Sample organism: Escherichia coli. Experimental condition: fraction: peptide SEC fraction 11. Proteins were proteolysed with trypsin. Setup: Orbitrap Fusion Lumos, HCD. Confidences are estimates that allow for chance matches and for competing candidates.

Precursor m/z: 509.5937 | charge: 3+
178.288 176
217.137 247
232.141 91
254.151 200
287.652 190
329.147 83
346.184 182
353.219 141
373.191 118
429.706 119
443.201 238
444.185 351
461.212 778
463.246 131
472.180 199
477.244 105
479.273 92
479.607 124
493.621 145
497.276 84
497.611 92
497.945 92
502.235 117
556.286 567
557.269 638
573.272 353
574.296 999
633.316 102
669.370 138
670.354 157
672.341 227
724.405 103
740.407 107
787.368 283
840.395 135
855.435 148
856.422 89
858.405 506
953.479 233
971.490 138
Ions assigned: -
Matches: unknown
Measured neutral mass: 1525.759 Da